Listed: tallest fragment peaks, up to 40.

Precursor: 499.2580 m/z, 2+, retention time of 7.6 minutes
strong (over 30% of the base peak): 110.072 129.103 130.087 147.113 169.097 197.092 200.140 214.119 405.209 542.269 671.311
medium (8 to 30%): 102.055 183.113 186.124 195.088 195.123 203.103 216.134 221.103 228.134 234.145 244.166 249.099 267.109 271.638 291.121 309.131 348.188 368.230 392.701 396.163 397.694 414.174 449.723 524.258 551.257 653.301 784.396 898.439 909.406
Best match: VNLEHGNSK
Confidence: secure
Mass error: +2.6 ppm | Explained intensity: 83% | Bond coverage: 8 of 8 | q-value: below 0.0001 | Protein: Protein FAM83B (Fam83b, Q0VBM2) | Taxon: Mus musculus | Measured neutral mass: 996.501 Da | Residues the ladder does not order: none
Fragment ions:
147.113,y1
234.145,y2
348.188,y3
405.209,y4
542.269,y5
271.638,y5^2+
671.311,y6
784.396,y7
392.701,y7^2+
898.439,y8
449.723,y8^2+
214.119,b2
129.103,y1-H2O
130.087,y1-NH3
216.134,y2-H2O
524.258,y5-H2O
653.301,y6-H2O
197.092,b2-NH3
186.124,a2
195.088,internal-HG
200.140,internal-NL-CO
228.134,internal-NL
249.099,internal-EH-H2O
267.109,internal-EH
309.131,internal-HGN
396.163,internal-HGNS
102.055,immonium E
110.072,immonium H

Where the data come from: The sample was obtained from Mus musculus. enzyme=trypsin. Fragmentation = HCD.